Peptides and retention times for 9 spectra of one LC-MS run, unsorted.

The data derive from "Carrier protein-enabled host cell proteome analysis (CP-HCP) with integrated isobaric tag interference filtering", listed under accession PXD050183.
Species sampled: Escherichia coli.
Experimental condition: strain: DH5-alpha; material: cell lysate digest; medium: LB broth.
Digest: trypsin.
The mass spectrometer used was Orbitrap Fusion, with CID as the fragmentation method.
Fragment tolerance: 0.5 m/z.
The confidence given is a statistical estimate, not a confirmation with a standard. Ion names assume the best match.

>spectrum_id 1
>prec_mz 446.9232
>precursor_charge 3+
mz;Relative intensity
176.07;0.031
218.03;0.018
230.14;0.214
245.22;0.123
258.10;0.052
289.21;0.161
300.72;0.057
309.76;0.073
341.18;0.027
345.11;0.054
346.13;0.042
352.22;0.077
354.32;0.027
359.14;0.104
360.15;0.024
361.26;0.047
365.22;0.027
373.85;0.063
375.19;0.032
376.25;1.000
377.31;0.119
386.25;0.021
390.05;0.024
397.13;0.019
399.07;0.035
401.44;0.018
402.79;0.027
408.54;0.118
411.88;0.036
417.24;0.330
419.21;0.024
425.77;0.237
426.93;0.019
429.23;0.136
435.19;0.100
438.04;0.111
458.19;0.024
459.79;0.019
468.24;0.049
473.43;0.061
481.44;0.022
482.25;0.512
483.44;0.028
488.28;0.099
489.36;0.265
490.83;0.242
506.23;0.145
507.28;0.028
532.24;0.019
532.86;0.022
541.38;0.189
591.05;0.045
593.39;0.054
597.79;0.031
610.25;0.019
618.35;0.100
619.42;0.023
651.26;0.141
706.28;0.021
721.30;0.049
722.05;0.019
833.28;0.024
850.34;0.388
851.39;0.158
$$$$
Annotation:
y(1) +K(tmt) 376.25
y(2) +L 489.36
y(3) +E 618.35
y(5) 2+ +SQ 417.24
y(6) 2+ +F 490.83
y(7) 2+ +T 541.38
y(8) 2+ +I 597.79
b(3) +SGI 258.10
b(4) +T 359.14
b(5) +F 506.23
b(6) +S 593.39
b(7) +Q 721.30
b(7) 2+ 361.26
b(8) +E 850.34
b(8) 2+ 425.77
b(9) 2+ +L 482.25
b(4)-H2O 341.18
b(5)-H2O 488.28
a(3) 230.14
b(4) isotope 360.15
y(1) isotope 377.31
b(5) isotope 507.28
y(3) isotope 619.42
b(8) isotope 851.39
Best hit: SGITFSQELK(tmt) - almost certain, 99%
RT (min): 21.1

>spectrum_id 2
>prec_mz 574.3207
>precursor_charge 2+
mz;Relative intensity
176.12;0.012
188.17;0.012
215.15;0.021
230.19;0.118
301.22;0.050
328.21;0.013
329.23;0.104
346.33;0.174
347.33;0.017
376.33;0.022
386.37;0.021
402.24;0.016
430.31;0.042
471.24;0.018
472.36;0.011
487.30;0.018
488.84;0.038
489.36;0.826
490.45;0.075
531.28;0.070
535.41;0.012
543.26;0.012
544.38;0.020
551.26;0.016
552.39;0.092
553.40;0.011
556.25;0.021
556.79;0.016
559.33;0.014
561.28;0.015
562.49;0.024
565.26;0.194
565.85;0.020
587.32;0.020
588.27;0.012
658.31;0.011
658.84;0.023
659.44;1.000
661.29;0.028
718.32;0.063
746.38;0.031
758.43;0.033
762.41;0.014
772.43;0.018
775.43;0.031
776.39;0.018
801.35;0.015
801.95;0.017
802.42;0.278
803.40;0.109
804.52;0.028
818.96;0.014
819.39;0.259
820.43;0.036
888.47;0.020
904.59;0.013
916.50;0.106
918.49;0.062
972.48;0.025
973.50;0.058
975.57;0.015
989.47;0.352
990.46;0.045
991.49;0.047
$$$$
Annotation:
y(5) 489.36
y(7) +GD 661.29
y(8) +G 718.32
y(9) +T 819.39
b(1) +(tmt)-V 329.23
b(2) +T 430.31
b(5) +GGD 659.44
b(6) +S 746.38
b(8) +GI 916.50
b(9) +G 973.50
y(2)-NH3 215.15
y(9)-NH3 802.42
a(1) 301.22
a(7) 775.43
precursor-H2O 2+ 565.26
y(5) isotope 490.45
y(9) isotope 820.43
Best hit: (tmt)-VTGGDSGIGR - almost certain, 99%
RT (min): 12.1

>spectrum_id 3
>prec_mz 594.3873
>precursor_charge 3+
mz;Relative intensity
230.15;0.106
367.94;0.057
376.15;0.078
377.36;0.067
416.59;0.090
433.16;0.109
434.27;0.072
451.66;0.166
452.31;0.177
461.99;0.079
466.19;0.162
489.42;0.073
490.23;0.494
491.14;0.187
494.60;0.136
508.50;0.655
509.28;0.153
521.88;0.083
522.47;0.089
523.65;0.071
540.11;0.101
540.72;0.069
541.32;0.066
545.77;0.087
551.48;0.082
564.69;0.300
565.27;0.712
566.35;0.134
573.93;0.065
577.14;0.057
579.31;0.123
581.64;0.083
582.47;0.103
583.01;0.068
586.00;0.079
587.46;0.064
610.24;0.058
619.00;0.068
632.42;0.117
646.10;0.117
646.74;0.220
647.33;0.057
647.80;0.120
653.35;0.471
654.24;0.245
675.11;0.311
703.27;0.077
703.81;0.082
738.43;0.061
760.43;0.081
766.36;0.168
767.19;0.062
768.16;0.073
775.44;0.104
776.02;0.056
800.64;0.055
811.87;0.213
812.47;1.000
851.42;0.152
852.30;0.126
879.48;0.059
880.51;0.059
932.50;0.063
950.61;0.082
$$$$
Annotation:
y(1) +K(tmt) 376.15
y(2) +G 433.16
y(3) +G 490.23
y(4) +Y 653.35
y(5) +I 766.36
y(6) +I 879.48
y(7) +A 950.61
b(1) +(tmt)-K(tmt) 587.46
b(4) 2+ +FPA 451.66
b(5) 2+ +I 508.50
b(6) 2+ +I 565.27
b(7) 2+ +Y 646.74
b(8) 2+ +G 675.11
b(9) 2+ +G 703.81
y(3) isotope 491.14
y(4) isotope 654.24
y(5) isotope 767.19
Best hit: (tmt)-K(tmt)FPAIIYGGK(tmt) - almost certain, 99%
RT (min): 50.1

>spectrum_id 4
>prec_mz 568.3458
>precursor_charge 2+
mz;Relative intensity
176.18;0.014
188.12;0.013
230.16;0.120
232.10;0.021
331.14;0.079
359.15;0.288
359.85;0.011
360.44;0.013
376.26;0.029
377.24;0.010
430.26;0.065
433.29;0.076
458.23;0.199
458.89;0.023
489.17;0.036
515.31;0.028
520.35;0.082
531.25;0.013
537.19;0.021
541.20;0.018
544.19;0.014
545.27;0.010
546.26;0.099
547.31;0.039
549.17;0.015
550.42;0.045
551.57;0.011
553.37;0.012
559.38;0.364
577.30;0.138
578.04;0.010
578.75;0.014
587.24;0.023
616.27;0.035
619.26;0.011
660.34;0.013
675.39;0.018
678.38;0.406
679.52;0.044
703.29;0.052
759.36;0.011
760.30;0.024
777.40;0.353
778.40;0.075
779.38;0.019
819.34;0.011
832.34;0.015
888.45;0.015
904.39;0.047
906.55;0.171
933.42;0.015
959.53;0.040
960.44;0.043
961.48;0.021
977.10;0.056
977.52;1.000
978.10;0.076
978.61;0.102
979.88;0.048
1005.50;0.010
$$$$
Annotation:
y(1) +K(tmt) 376.26
y(2) +G 433.29
y(3) +S 520.35
y(4) +G 577.30
y(5) +T 678.38
y(6) +V 777.40
b(1) +(tmt)-E 359.15
b(2) +V 458.23
b(4) +TG 616.27
b(5) +S 703.29
a(1) 331.14
a(2) 430.26
y(1) isotope 377.24
y(5) isotope 679.52
y(6) isotope 778.40
Best hit: (tmt)-EVTGSGK(tmt) - almost certain, 99%
RT (min): 10.3

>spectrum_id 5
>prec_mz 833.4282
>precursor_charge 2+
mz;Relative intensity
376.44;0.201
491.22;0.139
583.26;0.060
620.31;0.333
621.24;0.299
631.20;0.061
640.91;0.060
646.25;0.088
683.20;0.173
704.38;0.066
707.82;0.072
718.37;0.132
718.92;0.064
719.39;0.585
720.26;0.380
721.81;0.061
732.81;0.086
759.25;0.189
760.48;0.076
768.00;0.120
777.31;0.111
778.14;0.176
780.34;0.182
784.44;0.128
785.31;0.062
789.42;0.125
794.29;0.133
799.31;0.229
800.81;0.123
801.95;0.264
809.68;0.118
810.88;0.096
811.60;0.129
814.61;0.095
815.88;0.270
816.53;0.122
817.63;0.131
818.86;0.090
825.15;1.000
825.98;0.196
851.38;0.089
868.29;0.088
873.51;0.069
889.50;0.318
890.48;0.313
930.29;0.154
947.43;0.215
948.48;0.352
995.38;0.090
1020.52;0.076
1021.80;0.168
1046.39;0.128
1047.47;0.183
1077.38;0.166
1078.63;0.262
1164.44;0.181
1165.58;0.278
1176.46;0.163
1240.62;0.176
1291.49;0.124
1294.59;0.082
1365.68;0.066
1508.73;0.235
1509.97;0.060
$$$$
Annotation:
y(2) +DK(tmt) 491.22
y(3) +E 620.31
y(4) +V 719.39
y(6) +GI 889.50
y(7) +M 1020.52
y(9) 2+ +SG 583.26
y(13) 2+ 768.00
b(7) 646.25
b(8) +M 777.31
b(10) +GI 947.43
b(11) +V 1046.39
Best hit: MAVAESGMGIVEDK(tmt) - almost certain, 99%
RT (min): 23.4

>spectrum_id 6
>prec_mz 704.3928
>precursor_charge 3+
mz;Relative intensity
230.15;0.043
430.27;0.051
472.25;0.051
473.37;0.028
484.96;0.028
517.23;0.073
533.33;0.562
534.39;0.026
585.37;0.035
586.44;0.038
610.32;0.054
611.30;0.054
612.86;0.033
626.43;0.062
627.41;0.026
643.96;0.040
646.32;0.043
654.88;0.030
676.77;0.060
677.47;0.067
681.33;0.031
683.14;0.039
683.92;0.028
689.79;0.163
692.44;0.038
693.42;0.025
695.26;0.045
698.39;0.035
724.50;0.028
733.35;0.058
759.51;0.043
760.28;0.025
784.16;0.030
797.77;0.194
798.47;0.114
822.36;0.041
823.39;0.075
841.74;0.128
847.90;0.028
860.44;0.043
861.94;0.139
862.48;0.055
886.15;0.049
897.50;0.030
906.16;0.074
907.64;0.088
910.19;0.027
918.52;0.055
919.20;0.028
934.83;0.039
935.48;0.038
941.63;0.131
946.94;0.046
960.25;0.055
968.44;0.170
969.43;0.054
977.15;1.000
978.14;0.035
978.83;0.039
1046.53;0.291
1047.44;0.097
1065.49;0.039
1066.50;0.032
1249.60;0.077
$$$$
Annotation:
y(4) 517.23
y(5) +E 646.32
y(6) +I 759.51
y(7) +T 860.44
y(8) +W 1046.53
y(11) 2+ +YK(tmt)D 841.74
y(12) 2+ +E 906.16
b(2) +(tmt)-AE 430.27
b(5) +YK(tmt)D 1065.49
b(5) 2+ 533.33
b(6) 2+ +W 626.43
b(9) 2+ +TIE 797.77
b(10) 2+ +Q 861.94
b(11) 2+ +I 918.52
y(8) isotope 1047.44
b(5) isotope 1066.50
Best hit: (tmt)-AEYK(tmt)DWTIEQITR - almost certain, 99%
RT (min): 41.2

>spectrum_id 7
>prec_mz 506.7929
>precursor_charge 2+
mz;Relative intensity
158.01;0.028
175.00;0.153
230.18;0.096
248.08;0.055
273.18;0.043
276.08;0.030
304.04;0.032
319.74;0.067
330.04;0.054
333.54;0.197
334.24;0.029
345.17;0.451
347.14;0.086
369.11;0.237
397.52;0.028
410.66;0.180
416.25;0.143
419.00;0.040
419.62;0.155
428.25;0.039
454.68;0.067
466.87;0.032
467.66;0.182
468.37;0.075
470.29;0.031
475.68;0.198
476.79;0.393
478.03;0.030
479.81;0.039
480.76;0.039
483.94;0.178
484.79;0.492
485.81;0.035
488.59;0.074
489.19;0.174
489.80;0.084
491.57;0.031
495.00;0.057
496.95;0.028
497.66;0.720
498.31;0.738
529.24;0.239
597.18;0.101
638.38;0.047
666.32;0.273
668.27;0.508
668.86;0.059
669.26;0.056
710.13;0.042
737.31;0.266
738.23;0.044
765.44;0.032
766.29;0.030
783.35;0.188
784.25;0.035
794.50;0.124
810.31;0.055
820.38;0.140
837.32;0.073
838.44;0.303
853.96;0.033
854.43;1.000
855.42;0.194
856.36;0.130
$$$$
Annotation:
y(1) +R 175.00
y(2) +T 276.08
y(3) +A 347.14
y(5) +LH 597.18
y(6) +A 668.27
b(1) +(tmt)-D 345.17
b(2) +A 416.25
b(3) +L 529.24
b(4) +H 666.32
b(5) +A 737.31
b(5) 2+ 369.11
b(6) +T 838.44
b(6) 2+ 419.62
y(1)-NH3 158.01
y(3)-NH3 330.04
b(6)-H2O 820.38
precursor-H2O 2+ 497.66
b(5) isotope 738.23
Best hit: (tmt)-DALHATR - almost certain, 98%
RT (min): 8.3

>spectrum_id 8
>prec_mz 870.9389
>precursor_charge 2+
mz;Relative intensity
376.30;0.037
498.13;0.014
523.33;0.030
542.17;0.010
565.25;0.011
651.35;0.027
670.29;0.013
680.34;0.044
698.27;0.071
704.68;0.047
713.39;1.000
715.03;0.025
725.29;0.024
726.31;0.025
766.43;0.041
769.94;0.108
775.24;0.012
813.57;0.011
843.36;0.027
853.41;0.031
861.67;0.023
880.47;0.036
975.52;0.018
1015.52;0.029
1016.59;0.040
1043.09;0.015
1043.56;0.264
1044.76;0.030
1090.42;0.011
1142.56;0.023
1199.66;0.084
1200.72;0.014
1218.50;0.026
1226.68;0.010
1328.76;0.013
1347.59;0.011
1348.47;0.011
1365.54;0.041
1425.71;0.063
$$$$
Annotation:
y(1) +K(tmt) 376.30
y(2) +F 523.33
y(3) +Q 651.35
y(4) +D 766.43
y(5) +N 880.47
y(6) +Y 1043.56
y(7) +V 1142.56
y(8) +G 1199.66
y(10) +PE 1425.71
y(10) 2+ 713.39
y(11) 2+ +L 769.94
b(7) 698.27
b(9) +YN 975.52
b(10) +D 1090.42
b(11) +Q 1218.50
b(12) +F 1365.54
b(7)-H2O 680.34
b(8)-H2O 843.36
b(12)-H2O 1347.59
y(6) isotope 1044.76
y(8) isotope 1200.72
Best hit: DSLPEGVYNDQFK(tmt) - almost certain, 99%
RT (min): 23.2

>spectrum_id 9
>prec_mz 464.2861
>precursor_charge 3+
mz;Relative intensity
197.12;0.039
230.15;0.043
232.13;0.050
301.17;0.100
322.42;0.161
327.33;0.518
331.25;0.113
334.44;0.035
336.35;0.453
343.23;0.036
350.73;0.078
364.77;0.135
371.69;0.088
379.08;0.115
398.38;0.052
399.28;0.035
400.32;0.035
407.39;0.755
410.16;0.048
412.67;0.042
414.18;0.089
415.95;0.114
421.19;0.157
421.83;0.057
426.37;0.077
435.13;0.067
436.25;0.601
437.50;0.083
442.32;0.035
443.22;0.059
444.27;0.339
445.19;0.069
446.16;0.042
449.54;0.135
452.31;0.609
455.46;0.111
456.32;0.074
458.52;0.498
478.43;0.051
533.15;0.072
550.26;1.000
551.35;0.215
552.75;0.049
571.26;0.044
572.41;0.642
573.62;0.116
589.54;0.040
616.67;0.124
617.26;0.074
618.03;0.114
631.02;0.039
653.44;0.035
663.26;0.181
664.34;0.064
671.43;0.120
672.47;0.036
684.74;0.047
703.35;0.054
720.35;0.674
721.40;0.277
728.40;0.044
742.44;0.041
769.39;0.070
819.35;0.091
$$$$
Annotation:
y(2) +GR 232.13
y(3) +F 379.08
y(4) +G 436.25
y(5) +N 550.26
y(6) +I 663.26
y(7) +G 720.35
y(8) +V 819.35
y(8) 2+ 410.16
b(3) +TIK(tmt) 572.41
b(4) +V 671.43
b(4) 2+ 336.35
b(5) +G 728.40
b(5) 2+ 364.77
b(6) 2+ +I 421.19
b(7) 2+ +N 478.43
y(7)-NH3 703.35
b(2)-H2O 197.12
b(4)-H2O 653.44
precursor-H2O 3+ 458.52
y(5) isotope 551.35
y(6) isotope 664.34
b(4) isotope 672.47
y(7) isotope 721.40
Best hit: TIK(tmt)VGINGFGR - almost certain, 99%
RT (min): 19.7